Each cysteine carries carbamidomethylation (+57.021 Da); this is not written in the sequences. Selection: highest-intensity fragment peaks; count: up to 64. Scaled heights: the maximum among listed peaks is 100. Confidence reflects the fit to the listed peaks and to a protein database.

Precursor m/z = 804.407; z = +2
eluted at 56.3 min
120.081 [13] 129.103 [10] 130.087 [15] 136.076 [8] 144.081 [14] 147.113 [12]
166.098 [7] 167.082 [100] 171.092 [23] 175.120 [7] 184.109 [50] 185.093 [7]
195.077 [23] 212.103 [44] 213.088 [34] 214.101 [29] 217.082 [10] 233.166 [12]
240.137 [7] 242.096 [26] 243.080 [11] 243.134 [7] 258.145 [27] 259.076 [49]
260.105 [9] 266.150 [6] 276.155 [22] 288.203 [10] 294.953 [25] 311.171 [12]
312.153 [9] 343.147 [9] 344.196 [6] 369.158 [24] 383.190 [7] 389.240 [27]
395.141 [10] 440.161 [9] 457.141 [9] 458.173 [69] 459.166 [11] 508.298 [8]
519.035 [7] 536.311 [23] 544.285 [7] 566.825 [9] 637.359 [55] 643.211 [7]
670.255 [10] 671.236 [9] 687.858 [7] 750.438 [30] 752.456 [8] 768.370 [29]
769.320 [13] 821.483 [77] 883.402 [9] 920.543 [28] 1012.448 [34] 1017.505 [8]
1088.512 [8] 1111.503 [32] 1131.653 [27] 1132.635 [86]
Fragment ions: 147.113 [y1 +K], 276.155 [y2 +E], 389.240 [y3 +L], 536.311 [y4 +F], 637.359 [y5 +T], 750.438 [y6 +L], 821.483 [y7 +A], 920.543 [y8 +V], 1132.635 [y10 +PN(deam)], 566.825 [y10^2], 260.105 [b2 +QM], 129.103 [y1-H2O], 130.087 [y1-NH3], 258.145 [y2-H2O], 242.096 [b2-H2O], 243.080 [b2-NH3], 343.147 [b3-H2O], 458.173 [b4-H2O], 670.255 [b6-H2O], 671.236 [b6-NH3], 769.320 [b7-H2O], 185.093 [internal-DP-CO], 213.088 [internal-DP], 217.082 [internal-TD], 243.134 [internal-LE], 383.190 [internal-PN(deam)VA], 120.081 [Imm-F]
Interpretation: QMTDPN(deam)VALTFLEK, confident, 99%
Modifications: deamidation on N6 | Chemical formula: C71H114N16O24S | Calculated mass: 1606.7913 Da | Explained intensity: 49% | Species: Homo sapiens | Measured neutral mass: 1606.799 Da

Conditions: The sample was taken from Homo sapiens. Protease used: trypsin. Fragmented using HCD.